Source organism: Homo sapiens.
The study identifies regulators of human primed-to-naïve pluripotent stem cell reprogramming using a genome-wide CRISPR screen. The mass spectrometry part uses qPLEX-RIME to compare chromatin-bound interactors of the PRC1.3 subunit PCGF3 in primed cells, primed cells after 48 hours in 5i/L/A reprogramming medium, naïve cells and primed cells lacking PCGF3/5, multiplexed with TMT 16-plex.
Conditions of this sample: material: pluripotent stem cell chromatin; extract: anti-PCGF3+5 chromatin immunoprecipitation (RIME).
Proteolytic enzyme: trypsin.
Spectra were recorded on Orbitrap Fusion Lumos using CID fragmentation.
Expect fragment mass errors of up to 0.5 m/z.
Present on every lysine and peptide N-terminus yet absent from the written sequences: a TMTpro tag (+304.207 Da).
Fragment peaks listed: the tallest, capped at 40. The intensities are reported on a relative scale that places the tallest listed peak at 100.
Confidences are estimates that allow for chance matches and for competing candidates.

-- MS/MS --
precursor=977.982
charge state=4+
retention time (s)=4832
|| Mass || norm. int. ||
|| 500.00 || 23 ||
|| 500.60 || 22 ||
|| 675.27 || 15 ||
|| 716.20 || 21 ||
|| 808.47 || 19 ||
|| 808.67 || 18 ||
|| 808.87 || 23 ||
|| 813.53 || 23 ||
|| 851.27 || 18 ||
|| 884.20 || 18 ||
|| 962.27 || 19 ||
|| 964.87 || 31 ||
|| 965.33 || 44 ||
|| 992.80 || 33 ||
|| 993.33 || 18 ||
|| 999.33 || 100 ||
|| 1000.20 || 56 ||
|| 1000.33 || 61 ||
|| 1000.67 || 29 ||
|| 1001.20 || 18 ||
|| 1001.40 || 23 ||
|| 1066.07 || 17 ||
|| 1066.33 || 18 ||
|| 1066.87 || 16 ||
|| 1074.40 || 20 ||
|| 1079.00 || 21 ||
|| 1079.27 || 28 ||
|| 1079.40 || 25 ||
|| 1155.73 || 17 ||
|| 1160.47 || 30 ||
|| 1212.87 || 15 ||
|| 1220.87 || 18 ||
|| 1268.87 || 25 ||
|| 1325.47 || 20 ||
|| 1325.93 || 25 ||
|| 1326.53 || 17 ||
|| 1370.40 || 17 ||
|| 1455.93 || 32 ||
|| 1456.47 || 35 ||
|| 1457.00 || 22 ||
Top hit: ADNNFNKEQQN[+0.9840]AFYEILNM[+15.9949]PNLNEEQR
Match probability: 15%
Other candidates: ADNNFN[+0.9840]KEQQNAFYEILNM[+15.9949]PNLNEEQR (prob. 15%); ADN[+0.9840]NFNKEQQNAFYEILNM[+15.9949]PNLNEEQR (prob. 15%); ADNN[+0.9840]FNKEQQNAFYEILNM[+15.9949]PNLNEEQR (prob. 10%)
Measured neutral mass: 3907.899 Da
Interpreted peaks (best match): 675.27 (y5), 808.87 (y13++), 992.80 (b12++), 999.33 (y8 or y16++), 1066.33 (b13++), 1268.87 (b16++), 1325.47 (b17++), 1455.93 (b19++)